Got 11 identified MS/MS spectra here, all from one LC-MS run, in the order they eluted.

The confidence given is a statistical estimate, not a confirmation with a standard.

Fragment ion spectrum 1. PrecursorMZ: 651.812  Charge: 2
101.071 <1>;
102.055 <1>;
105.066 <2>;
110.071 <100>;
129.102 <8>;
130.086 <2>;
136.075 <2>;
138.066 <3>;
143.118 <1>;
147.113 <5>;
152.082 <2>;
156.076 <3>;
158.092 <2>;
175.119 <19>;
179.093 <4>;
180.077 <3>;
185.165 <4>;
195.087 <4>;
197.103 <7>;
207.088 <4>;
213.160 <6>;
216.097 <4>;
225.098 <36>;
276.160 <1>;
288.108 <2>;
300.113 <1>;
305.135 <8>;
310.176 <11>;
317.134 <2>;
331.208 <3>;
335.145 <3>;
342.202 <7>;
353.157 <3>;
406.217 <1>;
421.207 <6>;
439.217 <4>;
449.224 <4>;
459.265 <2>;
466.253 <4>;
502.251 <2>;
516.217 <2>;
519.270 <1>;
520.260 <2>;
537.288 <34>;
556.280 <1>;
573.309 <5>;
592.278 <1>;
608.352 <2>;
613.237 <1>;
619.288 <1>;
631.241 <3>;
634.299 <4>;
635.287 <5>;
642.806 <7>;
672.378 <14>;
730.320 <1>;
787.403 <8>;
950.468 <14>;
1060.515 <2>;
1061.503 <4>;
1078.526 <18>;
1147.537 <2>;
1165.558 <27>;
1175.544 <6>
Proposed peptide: HSQYDVNQGVR, probability 99%
Calculated monoisotopic mass: 1301.6113 Da
Bond coverage: 9 of 10
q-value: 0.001
Neutral mass: 1301.609 Da
Stretches of unproven order: G9-V10
Interpreted peaks: 101.07 = Q immonium; 110.07 = H immonium; 136.08 = Y immonium; 158.09 = y1-NH3; 175.12 = y1; 197.10 = a2; 207.09 = b2-H2O; 216.10 = internal-SQ; 225.10 = b2; 331.21 = y3; 335.15 = b3-H2O; 353.16 = b3; 459.27 = y4; 516.22 = b4; 556.28 = y5-NH3; 573.31 = y5; 613.24 = b5-H2O; 631.24 = b5; 642.81 = precursor-H2O²⁺; 672.38 = y6; 730.32 = b6; 787.40 = y7; 950.47 = y8; 1060.52 = y9-H2O; 1061.50 = y9-NH3; 1078.53 = y9; 1147.54 = y10-H2O; 1165.56 = y10

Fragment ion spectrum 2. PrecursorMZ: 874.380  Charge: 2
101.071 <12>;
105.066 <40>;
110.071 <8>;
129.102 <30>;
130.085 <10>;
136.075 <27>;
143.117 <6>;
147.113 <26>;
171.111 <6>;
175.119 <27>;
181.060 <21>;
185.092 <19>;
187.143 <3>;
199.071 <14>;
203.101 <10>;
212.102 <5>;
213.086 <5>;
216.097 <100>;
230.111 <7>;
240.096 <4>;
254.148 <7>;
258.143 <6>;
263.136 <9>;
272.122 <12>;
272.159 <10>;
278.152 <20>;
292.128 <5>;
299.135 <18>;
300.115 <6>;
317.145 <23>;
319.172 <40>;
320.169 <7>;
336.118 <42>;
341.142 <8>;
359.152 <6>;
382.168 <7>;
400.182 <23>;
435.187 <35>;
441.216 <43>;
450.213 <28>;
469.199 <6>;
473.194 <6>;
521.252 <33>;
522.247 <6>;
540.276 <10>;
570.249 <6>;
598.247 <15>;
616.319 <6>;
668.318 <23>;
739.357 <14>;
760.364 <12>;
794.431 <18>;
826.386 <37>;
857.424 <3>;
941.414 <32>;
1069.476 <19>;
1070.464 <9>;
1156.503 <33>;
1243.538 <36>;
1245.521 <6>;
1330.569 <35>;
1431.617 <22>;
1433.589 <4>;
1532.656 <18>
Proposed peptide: SQTTSSSQDSAFAMGSR, probability 99%
Calculated monoisotopic mass: 1746.7479 Da
Bond coverage: 14 of 16
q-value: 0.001
Neutral mass: 1746.745 Da
Stretches of unproven order: S1-Q2, G15-S16
Interpreted peaks: 101.07 = Q immonium; 175.12 = y1; 185.09 = internal-TT-H2O; 199.07 = b2-NH3; 203.10 = internal-TT; 212.10 = internal-QT-H2O; 216.10 = b2; 230.11 = internal-QT; 299.14 = b3-H2O; 300.12 = b3-NH3; 317.15 = b3; 319.17 = y3; 400.18 = b4-H2O; 450.21 = y4; 521.25 = y5; 570.25 = y11-NH3²⁺; 668.32 = y6; 739.36 = y7; 826.39 = y8; 941.41 = y9; 1069.48 = y10; 1156.50 = y11; 1243.54 = y12; 1330.57 = y13; 1431.62 = y14; 1532.66 = y15

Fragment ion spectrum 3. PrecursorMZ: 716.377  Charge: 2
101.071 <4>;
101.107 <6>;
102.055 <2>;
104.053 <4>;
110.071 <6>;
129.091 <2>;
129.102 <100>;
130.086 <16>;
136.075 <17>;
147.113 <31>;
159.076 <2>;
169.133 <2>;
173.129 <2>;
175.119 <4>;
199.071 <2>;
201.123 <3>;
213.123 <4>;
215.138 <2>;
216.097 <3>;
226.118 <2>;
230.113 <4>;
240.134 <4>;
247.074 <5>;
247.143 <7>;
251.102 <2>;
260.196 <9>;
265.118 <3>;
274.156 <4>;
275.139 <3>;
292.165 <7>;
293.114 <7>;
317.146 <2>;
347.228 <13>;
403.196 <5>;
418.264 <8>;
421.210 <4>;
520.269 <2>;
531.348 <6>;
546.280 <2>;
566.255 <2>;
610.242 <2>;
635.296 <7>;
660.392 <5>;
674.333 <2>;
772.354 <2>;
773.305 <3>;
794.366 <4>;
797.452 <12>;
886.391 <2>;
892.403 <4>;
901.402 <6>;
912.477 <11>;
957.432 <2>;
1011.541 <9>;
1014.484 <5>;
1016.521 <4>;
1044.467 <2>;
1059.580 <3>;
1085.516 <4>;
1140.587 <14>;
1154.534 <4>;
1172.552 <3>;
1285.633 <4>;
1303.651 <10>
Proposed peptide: KYEVDHEIASLK, probability 99%
Calculated monoisotopic mass: 1430.7405 Da
Bond coverage: 11 of 11
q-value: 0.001
Neutral mass: 1430.739 Da
Stretches of unproven order: none
Interpreted peaks: 101.11 = a1; 102.06 = E immonium; 110.07 = H immonium; 129.10 = y1-H2O; 130.09 = y1-NH3; 136.08 = Y immonium; 147.11 = y1; 159.08 = internal-AS; 173.13 = internal-SL-CO; 201.12 = internal-SL; 260.20 = y2; 265.12 = internal-YE-CO; 274.16 = b2-H2O; 275.14 = b2-NH3; 292.17 = b2; 293.11 = internal-YE; 347.23 = y3; 403.20 = b3-H2O; 418.26 = y4; 421.21 = b3; 520.27 = b4; 531.35 = y5; 635.30 = b5; 660.39 = y6; 772.35 = b6; 797.45 = y7; 901.40 = b7; 912.48 = y8; 1011.54 = y9; 1014.48 = b8; 1085.52 = b9; 1140.59 = y10; 1154.53 = b10-H2O; 1172.55 = b10; 1285.63 = b11; 1303.65 = y11

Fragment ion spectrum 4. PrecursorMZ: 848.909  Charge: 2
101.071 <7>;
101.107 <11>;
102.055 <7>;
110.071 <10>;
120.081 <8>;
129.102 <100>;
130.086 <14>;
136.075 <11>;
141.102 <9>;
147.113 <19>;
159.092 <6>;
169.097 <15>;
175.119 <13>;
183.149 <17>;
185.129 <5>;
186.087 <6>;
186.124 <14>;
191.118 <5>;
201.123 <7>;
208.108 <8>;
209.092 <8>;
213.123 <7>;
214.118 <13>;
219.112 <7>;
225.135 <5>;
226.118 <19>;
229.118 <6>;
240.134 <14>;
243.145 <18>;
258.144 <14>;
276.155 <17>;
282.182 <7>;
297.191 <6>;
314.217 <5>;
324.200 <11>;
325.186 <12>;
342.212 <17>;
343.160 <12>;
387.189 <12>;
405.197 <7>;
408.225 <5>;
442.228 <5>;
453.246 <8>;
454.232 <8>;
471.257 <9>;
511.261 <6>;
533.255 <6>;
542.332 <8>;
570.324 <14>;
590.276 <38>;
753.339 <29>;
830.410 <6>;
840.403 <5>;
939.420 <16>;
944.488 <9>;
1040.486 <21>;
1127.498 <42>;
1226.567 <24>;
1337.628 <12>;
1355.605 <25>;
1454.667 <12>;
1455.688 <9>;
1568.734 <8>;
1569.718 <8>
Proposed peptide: KNVEVSTWYGQEEK, probability 99%
Calculated monoisotopic mass: 1695.8104 Da
Bond coverage: 12 of 13
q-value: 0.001
Neutral mass: 1695.803 Da
Stretches of unproven order: S6-T7
Interpreted peaks: 101.07 = Q immonium; 101.11 = a1; 102.06 = E immonium; 129.10 = y1-H2O; 130.09 = y1-NH3; 136.08 = Y immonium; 147.11 = y1; 159.09 = W immonium; 186.09 = internal-GQ; 186.12 = internal-NV-CO; 201.12 = internal-VE-CO; 214.12 = internal-NV; 225.14 = b2-H2O; 226.12 = b2-NH3; 229.12 = internal-VE; 243.15 = b2; 258.14 = y2-H2O; 276.16 = y2; 314.22 = a3; 324.20 = b3-H2O; 325.19 = b3-NH3; 342.21 = b3; 343.16 = internal-NVE; 387.19 = y3-H2O; 405.20 = y3; 442.23 = internal-NVEV; 453.25 = b4-H2O; 454.23 = b4-NH3; 471.26 = b4; 533.26 = y4; 542.33 = a5; 570.32 = b5; 590.28 = y5; 753.34 = y6; 840.40 = precursor-NH3²⁺; 939.42 = y7; 944.49 = b8; 1127.50 = y9; 1226.57 = y10; 1355.61 = y11; 1454.67 = y12; 1568.73 = y13

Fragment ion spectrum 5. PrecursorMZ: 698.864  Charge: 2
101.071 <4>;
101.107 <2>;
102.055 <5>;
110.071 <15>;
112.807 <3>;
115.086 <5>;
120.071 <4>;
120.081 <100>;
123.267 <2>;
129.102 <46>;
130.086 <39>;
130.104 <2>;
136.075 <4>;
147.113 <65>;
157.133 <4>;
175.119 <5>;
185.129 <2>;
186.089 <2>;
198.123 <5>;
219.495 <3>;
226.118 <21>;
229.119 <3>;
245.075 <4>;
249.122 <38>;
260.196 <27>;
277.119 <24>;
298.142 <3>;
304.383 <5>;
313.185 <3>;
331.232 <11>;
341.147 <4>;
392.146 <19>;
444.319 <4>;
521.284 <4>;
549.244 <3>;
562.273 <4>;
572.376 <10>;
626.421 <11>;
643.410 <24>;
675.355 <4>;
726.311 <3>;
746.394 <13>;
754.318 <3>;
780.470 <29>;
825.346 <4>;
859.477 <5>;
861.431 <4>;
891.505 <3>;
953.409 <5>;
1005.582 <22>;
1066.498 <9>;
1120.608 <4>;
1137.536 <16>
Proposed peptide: FEDPQHAQLALK, probability 99%
Calculated monoisotopic mass: 1395.7147 Da
Bond coverage: 9 of 11
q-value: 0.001
Neutral mass: 1395.713 Da
Stretches of unproven order: F1-E2, P4-Q5
Interpreted peaks: 101.07 = Q immonium; 101.11 = K immonium; 102.06 = E immonium; 110.07 = H immonium; 120.08 = F immonium; 129.10 = y1-H2O; 130.09 = y1-NH3; 130.10 = y1-H2O iso1; 147.11 = y1; 157.13 = internal-LA-CO; 185.13 = internal-LA; 198.12 = internal-PQ-CO; 226.12 = internal-PQ; 245.08 = internal-ED; 249.12 = a2; 260.20 = y2; 277.12 = b2; 313.19 = internal-AQL; 331.23 = y3; 341.15 = internal-DPQ; 392.15 = b3; 444.32 = y4; 562.27 = internal-PQHAQ; 572.38 = y5; 643.41 = y6; 675.36 = internal-PQHAQL; 754.32 = b6; 780.47 = y7; 825.35 = b7; 891.51 = y8-NH3; 953.41 = b8; 1005.58 = y9; 1066.50 = b9; 1120.61 = y10; 1137.54 = b10

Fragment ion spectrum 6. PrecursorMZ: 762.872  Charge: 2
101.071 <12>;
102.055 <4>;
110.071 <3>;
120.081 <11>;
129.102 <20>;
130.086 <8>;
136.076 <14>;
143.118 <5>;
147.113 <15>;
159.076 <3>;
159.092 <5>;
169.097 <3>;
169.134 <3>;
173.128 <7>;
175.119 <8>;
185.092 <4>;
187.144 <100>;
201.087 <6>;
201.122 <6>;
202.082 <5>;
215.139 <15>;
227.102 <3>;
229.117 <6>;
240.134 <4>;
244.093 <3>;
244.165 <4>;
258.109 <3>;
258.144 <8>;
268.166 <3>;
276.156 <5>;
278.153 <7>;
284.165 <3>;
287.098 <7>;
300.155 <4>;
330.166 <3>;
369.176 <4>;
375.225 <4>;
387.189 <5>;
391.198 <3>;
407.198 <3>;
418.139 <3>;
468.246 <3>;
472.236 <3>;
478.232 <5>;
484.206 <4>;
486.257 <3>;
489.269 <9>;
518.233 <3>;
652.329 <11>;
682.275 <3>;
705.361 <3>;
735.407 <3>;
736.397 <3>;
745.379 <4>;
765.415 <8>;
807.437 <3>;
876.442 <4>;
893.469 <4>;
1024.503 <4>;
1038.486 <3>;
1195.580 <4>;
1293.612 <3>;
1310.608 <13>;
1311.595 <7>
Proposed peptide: TIDGNMQLYNVEK, probability 99%
Calculated monoisotopic mass: 1523.7290 Da
Bond coverage: 11 of 12
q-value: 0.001
Neutral mass: 1523.729 Da
Stretches of unproven order: T1-I2
Interpreted peaks: 101.07 = Q immonium; 102.06 = E immonium; 129.10 = y1-H2O; 130.09 = y1-NH3; 136.08 = Y immonium; 147.11 = y1; 187.14 = a2; 201.12 = internal-ID-CO; 215.14 = b2; 229.12 = internal-ID; 258.14 = y2-H2O; 276.16 = y2; 287.10 = internal-DGN; 330.17 = b3; 369.18 = b4-H2O; 375.23 = y3; 387.19 = b4; 391.20 = internal-LYN; 418.14 = internal-DGNM; 472.24 = y4-NH3; 484.21 = b5-NH3; 489.27 = y4; 652.33 = y5; 765.42 = y6; 876.44 = y7-NH3; 893.47 = y7; 1024.50 = y8; 1195.58 = y10; 1310.61 = y11

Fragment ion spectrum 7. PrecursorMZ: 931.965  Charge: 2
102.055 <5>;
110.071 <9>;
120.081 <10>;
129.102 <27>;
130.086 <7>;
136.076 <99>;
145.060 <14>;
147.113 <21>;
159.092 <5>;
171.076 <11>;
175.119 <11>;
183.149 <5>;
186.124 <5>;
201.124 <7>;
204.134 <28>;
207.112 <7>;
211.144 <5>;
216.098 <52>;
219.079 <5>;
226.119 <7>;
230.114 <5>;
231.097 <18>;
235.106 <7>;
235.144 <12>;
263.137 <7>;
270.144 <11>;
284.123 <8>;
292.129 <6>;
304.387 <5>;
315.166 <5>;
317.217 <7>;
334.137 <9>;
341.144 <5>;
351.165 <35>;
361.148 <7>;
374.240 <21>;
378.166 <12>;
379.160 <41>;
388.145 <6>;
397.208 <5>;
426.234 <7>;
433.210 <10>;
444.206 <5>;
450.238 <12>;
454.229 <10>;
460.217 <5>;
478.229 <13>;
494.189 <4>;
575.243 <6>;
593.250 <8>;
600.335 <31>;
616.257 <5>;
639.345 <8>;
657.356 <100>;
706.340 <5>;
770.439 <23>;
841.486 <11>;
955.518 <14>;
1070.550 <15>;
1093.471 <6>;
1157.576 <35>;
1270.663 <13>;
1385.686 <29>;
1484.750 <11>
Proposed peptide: SGAYVDLSDNAIGPEGLGK, probability 90%
Calculated monoisotopic mass: 1861.9058 Da
Bond coverage: 15 of 18
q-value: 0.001
Neutral mass: 1861.915 Da
Stretches of unproven order: S1-G2, N10-A11, P14-E15
Interpreted peaks: 102.06 = E immonium; 129.10 = y1-H2O; 130.09 = y1-NH3; 136.08 = Y immonium; 145.06 = b2; 147.11 = y1; 186.12 = y2-H2O; 201.12 = internal-LS; 204.13 = y2; 207.11 = internal-AY-CO; 216.10 = b3; 235.11 = internal-AY; 235.14 = internal-YV-CO; 263.14 = internal-YV; 284.12 = internal-GPE; 292.13 = internal-GAY; 317.22 = y3; 341.14 = internal-GPEG; 351.17 = a4; 361.15 = b4-H2O; 374.24 = y4; 378.17 = internal-YVD; 379.16 = b4; 388.15 = internal-SDNA; 397.21 = internal-IGPE; 454.23 = internal-PEGLG; 460.22 = b5-H2O; 478.23 = b5; 575.24 = b6-H2O; 593.25 = b6; 600.34 = y6; 639.35 = y7-H2O; 657.36 = y7; 706.34 = b7; 770.44 = y8; 955.52 = y10; 1070.55 = y11; 1093.47 = b11; 1157.58 = y12; 1270.66 = y13; 1385.69 = y14; 1484.75 = y15

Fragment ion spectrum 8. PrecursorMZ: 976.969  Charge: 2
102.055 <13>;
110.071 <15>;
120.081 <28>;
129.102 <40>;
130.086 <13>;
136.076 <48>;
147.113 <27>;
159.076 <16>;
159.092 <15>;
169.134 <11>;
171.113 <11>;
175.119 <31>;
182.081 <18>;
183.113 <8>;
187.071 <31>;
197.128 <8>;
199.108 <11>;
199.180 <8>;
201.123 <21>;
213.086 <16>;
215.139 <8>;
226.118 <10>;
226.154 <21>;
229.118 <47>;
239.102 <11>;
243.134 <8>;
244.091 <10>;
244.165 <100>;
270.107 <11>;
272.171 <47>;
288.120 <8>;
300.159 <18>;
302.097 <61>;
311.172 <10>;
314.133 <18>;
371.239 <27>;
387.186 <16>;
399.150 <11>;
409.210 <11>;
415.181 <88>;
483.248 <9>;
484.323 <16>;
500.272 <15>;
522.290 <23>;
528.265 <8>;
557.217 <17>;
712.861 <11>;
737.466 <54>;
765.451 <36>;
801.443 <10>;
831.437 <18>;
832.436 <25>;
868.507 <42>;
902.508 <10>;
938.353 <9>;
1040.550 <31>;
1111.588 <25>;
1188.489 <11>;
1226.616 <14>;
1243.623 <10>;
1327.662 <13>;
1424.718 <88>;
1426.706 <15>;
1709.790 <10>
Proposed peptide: DATEEFNMIHPPDVIPK, probability 90%
Calculated monoisotopic mass: 1951.9350 Da
Bond coverage: 7 of 16
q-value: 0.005
Neutral mass: 1951.923 Da
Stretches of unproven order: D1-A2, E4-M8, P11-I15
Interpreted peaks: 102.06 = E immonium; 110.07 = H immonium; 120.08 = F immonium; 129.10 = y1-H2O; 130.09 = y1-NH3; 147.11 = y1; 159.08 = a2; 187.07 = b2; 226.15 = y2-H2O; 244.17 = y2; 270.11 = b3-H2O; 288.12 = b3; 399.15 = b4-H2O; 409.21 = internal-PPDV; 522.29 = internal-PPDVI; 765.45 = y7; 902.51 = y8; 938.35 = b8; 1188.49 = b10; 1709.79 = b15

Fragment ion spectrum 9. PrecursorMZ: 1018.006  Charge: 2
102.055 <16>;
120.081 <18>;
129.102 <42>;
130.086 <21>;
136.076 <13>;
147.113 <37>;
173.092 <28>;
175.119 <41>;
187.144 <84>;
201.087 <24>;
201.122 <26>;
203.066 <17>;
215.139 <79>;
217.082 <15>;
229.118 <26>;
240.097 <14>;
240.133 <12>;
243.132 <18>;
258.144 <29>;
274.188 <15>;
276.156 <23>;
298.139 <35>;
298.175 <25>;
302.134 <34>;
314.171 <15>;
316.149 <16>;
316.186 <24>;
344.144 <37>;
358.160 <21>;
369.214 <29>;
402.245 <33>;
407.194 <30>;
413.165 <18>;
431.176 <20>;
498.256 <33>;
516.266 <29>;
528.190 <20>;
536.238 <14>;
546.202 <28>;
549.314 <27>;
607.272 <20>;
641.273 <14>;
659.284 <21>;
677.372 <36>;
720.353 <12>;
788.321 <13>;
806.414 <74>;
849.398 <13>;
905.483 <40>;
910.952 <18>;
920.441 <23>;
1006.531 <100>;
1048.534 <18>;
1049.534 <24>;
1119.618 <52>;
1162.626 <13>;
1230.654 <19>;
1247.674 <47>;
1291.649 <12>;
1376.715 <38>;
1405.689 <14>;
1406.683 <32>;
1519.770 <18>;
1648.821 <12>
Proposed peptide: DSLDDLEQLTVEQFGAVR, probability 99%
Calculated monoisotopic mass: 2033.9906 Da
Bond coverage: 15 of 17
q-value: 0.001
Neutral mass: 2033.997 Da
Stretches of unproven order: D1-S2, G15-A16
Interpreted peaks: 102.06 = E immonium; 120.08 = F immonium; 175.12 = y1; 187.14 = internal-LT-CO; 201.12 = internal-SL; 203.07 = b2; 215.14 = internal-LT; 229.12 = internal-LD; 243.13 = internal-LE; 274.19 = y2; 298.14 = b3-H2O; 316.15 = b3; 344.14 = internal-LDD; 358.16 = internal-DLE; 402.25 = y4; 413.17 = b4-H2O; 431.18 = b4; 528.19 = b5-H2O; 546.20 = b5; 549.31 = y5; 641.27 = b6-H2O; 659.28 = b6; 677.37 = y6; 806.41 = y7; 905.48 = y8; 1006.53 = y9; 1119.62 = y10; 1230.65 = y11-NH3; 1247.67 = y11; 1376.72 = y12

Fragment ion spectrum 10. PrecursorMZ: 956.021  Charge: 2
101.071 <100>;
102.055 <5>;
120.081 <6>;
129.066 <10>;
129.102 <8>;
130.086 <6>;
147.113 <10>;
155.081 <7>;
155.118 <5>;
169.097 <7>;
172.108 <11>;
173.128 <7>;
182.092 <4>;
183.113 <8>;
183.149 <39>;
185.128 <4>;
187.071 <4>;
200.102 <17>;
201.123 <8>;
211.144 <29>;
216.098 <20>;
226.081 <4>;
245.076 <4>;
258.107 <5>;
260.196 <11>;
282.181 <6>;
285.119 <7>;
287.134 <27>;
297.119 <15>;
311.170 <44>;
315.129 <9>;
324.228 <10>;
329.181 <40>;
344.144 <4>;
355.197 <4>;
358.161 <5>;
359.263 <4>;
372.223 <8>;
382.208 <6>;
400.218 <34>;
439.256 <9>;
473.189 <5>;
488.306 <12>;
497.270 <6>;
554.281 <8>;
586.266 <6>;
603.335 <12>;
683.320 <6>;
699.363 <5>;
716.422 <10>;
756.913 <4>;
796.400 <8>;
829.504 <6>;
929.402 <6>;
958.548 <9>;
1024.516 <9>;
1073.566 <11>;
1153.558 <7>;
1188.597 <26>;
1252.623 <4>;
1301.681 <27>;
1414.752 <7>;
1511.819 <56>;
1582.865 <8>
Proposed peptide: LSQAPIIDDELLDEVLK, probability 99%
Calculated monoisotopic mass: 1910.0248 Da
Bond coverage: 15 of 16
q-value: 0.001
Neutral mass: 1910.027 Da
Stretches of unproven order: L1-S2
Interpreted peaks: 101.07 = Q immonium; 102.06 = E immonium; 129.10 = y1-H2O; 130.09 = y1-NH3; 147.11 = y1; 169.10 = internal-AP; 172.11 = internal-QA-CO; 173.13 = a2; 183.11 = b2-H2O; 183.15 = internal-PI-CO; 200.10 = internal-QA; 201.12 = b2; 211.14 = internal-PI; 216.10 = internal-SQ; 245.08 = internal-DE; 260.20 = y2; 282.18 = internal-API; 287.13 = internal-SQA; 311.17 = b3-H2O; 324.23 = internal-PII; 329.18 = b3; 344.14 = internal-IDD; 358.16 = internal-DEL; 359.26 = y3; 372.22 = a4; 382.21 = b4-H2O; 400.22 = b4; 439.26 = internal-PIID; 473.19 = internal-IDDE; 488.31 = y4; 497.27 = b5; 554.28 = internal-PIIDD; 603.34 = y5; 683.32 = internal-PIIDDE; 716.42 = y6; 829.50 = y7; 958.55 = y8; 1073.57 = y9; 1188.60 = y10; 1301.68 = y11; 1414.75 = y12; 1511.82 = y13; 1582.87 = y14

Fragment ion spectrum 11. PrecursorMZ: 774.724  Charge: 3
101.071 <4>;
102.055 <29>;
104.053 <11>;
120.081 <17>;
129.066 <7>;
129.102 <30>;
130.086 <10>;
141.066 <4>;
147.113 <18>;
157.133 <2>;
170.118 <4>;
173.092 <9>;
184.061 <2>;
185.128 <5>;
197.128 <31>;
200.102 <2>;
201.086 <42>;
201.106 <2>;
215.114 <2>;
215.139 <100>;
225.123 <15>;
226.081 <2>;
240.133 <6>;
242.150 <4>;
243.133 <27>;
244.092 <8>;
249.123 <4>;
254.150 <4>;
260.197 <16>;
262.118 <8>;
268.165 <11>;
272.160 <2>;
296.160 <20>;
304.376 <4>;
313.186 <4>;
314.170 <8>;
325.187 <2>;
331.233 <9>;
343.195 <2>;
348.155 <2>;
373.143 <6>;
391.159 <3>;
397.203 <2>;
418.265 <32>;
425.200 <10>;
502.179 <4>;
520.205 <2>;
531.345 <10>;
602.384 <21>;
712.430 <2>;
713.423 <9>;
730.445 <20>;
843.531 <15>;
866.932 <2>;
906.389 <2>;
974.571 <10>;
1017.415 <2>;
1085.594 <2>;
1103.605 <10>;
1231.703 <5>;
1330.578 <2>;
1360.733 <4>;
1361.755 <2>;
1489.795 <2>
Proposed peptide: ELAEFNEEEKEMLQALSALK, probability 99%
Calculated monoisotopic mass: 2321.1461 Da
Bond coverage: 16 of 19
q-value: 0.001
Neutral mass: 2321.150 Da
Stretches of unproven order: E1-L2, E4-F5, N6-E7
Interpreted peaks: 101.07 = Q immonium; 102.06 = a1; 104.05 = M immonium; 120.08 = F immonium; 129.10 = y1-H2O; 130.09 = y1-NH3; 147.11 = y1; 157.13 = internal-LA-CO; 173.09 = internal-AE-CO; 185.13 = internal-LA; 200.10 = internal-QA; 201.09 = internal-AE; 215.14 = a2; 225.12 = b2-H2O; 226.08 = internal-NE-H2O; 242.15 = internal-LQ; 243.13 = b2; 244.09 = internal-NE; 254.15 = internal-ALS-H2O; 260.20 = y2; 262.12 = internal-FN; 272.16 = internal-ALS; 296.16 = b3-H2O; 313.19 = internal-LQA; 314.17 = b3; 331.23 = y3; 343.20 = internal-ALSA; 348.16 = internal-AEF; 391.16 = internal-EFN; 418.27 = y4; 425.20 = b4-H2O; 502.18 = internal-NEEE; 520.21 = internal-EFNE; 531.35 = y5; 602.38 = y6; 712.43 = y7-H2O; 713.42 = y7-NH3; 730.45 = y7; 843.53 = y8; 866.93 = y15²⁺; 974.57 = y9; 1085.59 = y10-H2O; 1103.61 = y10; 1231.70 = y11; 1330.58 = b11-H2O; 1360.73 = y12; 1489.80 = y13

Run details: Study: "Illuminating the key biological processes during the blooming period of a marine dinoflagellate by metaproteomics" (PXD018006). Material from Prorocentrum donghaiense was analysed. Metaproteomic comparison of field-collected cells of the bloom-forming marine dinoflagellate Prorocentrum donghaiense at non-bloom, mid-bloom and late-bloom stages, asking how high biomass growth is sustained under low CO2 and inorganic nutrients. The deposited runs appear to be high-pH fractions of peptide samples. Sample conditions: material: cells (field phytoplankton); setting: coastal sea, dinoflagellate bloom area; extract: tryptic peptides, high-pH reversed-phase fraction. Proteolysis: trypsin. Instrument used: Q Exactive HF. Fragmentation used: HCD.